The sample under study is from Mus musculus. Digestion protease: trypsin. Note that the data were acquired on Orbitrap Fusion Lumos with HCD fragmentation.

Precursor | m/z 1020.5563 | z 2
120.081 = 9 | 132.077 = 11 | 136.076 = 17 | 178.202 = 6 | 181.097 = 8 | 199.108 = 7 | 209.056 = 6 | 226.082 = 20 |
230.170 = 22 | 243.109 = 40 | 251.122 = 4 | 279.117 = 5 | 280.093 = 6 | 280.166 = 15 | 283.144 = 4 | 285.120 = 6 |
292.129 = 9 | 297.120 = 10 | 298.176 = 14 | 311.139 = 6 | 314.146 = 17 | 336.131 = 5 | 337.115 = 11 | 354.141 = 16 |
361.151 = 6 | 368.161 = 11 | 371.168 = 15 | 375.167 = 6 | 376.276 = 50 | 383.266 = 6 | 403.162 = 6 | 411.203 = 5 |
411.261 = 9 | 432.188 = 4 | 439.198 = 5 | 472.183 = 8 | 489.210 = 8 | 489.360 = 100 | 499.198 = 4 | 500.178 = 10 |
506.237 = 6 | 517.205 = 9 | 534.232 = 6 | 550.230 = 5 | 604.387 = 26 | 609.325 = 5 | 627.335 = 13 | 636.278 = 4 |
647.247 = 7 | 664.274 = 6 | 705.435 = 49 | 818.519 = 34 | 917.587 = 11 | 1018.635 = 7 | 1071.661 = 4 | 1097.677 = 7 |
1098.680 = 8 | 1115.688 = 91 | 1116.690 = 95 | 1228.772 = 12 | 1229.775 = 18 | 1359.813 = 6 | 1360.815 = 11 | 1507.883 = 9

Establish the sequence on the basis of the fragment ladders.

The neutral mass of the precursor (m/z 1020.5563, 2+) is 2039.098 Da.

Reading from the C-terminal end, the y series starts at water plus a proton (19.018):
y1 376.276: +357.258 = K(+229.16)
y2 489.360: +113.084 = L/I
y3 604.387: +115.027 = D
y4 705.435: +101.048 = T
y5 818.519: +113.084 = L/I
y6 917.587: +99.068 = V
y7 1018.635: +101.048 = T
y8 1115.688: +97.053 = P
y9 1228.772: +113.084 = L/I
y10 1359.813: +131.041 = M
Step from the last y ion to MH+: 680.29 = a gap, not read here

b series (read from the N-terminus; start 1.007, a proton):
b2 243.109: +242.102 = a mass that would fit N + Q
b3 314.146: +71.037 = A
b4 371.168: +57.022 = G
b5 534.232: +163.064 = Y

Given the precursor mass, the b ion at 534.232 and the y ion at 1359.813 break bonds that are 147.07 apart: F

Sequence with mass gaps: <242.102>AGYFMLPTVLTDLK[TMT6plex]. Read L as L or I.

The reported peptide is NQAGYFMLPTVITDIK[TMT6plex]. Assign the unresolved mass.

242.102: NQ, 242.102 by calculation
Its calculated mass is 2039.096 Da, and the precursor gives 2039.098.

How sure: 99%
Identified fragments:
- 120.081: Imm-F
- 136.076: Imm-Y
- 181.097: internal PT-H2O
- 199.108: internal PT
- 226.082: b(2)-NH3
- 230.170: whole tag
- 243.109: b(2)
- 251.122: internal FM-CO
- 279.117: internal FM
- 280.166: internal PTV-H2O
- 283.144: internal YF-CO
- 292.129: internal AGY
- 297.120: b(3)-NH3
- 298.176: internal PTV
- 311.139: internal YF
- 314.146: b(3)
- 354.141: b(4)-NH3
- 368.161: internal GYF
- 371.168: b(4)
- 376.276: y(1)
- 411.261: internal LPTV
- 439.198: internal AGYF
- 489.360: y(2)
- 499.198: internal GYFM
- 506.237: a(5)
- 517.205: b(5)-NH3
- 534.232: b(5)
- 604.387: y(3)
- 627.335: internal PTVITD
- 664.274: b(6)-NH3
- 705.435: y(4)
- 818.519: y(5)
- 917.587: y(6)
- 1018.635: y(7)
- 1097.677: y(8)-H2O
- 1098.680: y(8)-H2O M+1
- 1115.688: y(8)
- 1116.690: y(8) M+1
- 1228.772: y(9)
- 1359.813: y(10)